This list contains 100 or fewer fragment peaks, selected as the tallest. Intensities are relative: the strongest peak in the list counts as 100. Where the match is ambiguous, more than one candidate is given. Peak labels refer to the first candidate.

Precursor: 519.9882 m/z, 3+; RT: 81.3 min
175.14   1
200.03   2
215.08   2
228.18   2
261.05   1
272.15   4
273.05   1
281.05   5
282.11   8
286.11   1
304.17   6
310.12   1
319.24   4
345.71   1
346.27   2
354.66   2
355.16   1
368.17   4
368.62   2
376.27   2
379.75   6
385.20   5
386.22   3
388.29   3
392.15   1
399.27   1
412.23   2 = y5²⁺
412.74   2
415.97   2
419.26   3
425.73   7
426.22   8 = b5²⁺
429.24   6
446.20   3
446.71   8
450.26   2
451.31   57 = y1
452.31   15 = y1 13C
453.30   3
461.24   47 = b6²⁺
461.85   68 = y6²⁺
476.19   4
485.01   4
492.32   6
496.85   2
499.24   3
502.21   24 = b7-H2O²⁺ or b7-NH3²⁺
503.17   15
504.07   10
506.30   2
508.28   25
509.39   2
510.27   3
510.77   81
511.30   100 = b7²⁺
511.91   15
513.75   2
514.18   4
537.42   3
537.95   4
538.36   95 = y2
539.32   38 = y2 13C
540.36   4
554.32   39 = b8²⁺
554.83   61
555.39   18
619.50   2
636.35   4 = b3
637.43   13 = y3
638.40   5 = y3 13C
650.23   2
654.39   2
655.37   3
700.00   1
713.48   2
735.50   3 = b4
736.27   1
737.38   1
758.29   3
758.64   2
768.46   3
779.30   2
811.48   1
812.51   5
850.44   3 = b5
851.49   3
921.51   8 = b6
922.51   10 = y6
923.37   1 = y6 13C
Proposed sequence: (tmtpro)-AFLVDAVSK(tmtpro), 0.99
PTMs: a TMTpro tag on the N-terminus and a TMTpro tag on K9
Elemental formula: C60[13C]14H122N12[15N]4O19
Calculated mass: 1556.9423 Da
Share of listed intensity explained: 57%
Protein match: 1-deoxy-D-xylulose-5-phosphate synthase (dxs, A0A291QIA1)
Protein's organism: Streptomyces formicae
Residues whose order the peaks leave open: A1-L3

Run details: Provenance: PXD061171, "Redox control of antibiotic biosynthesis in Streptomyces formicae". Species of origin: Streptomyces formicae. Protease used: trypsin. Spectra were recorded on Orbitrap Eclipse using CID fragmentation. The fragment scans are low resolution (about ±0.5 m/z).